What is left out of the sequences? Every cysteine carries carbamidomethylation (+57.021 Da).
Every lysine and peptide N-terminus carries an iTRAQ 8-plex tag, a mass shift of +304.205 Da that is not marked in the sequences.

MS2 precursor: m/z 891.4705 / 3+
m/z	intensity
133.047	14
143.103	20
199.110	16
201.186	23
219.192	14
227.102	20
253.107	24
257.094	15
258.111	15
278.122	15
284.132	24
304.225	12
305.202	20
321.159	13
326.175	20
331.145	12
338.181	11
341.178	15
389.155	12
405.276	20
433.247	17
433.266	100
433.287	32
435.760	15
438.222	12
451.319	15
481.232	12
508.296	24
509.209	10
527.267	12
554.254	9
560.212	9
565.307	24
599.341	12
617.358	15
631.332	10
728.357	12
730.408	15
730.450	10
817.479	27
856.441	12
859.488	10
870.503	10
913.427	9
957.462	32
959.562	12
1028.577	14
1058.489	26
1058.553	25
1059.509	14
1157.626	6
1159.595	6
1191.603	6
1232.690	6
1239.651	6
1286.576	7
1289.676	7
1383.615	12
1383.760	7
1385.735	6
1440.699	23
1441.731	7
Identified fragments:
* 338.181 = y2
* 508.296 = y4
* 565.307 = y5
* 856.441 = y7
* 957.462 = y8
* 1440.699 = y13
* 433.266 = b1
* 617.358 = b3
* 730.450 = b4
* 817.479 = b5
* 959.562 = b7
* 1289.676 = b10
* 321.159 = y2-NH3
* 599.341 = b3-H2O
* 870.503 = b6-H2O
* 405.276 = a1
* 331.145 = internal CLG
Assignment: QPSLSAACLGPEVTTQYGGLYR - 99%
Formula: C110[13C]7H186N31[15N]O37S
Calculated monoisotopic mass: 2671.3583 Da
Mass error: +11.7 ppm
Explained intensity: 37%
Precursor neutral mass: 2671.390 Da
Order taken from the database: P2-S3, C8-L9, P11-T14, Q16-Y17, G19-L20, Y21-R22

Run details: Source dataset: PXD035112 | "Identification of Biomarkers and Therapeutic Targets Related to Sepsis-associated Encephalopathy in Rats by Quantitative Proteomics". The sample under study is from Rattus norvegicus. Recorded for this sample: strain: Sprague-Dawley; material: whole brain tissue; time: 24 h after surgery; mixed groups: cecal ligation and puncture sepsis and sham surgery. Proteolysis: trypsin. Instrument: TripleTOF 5600.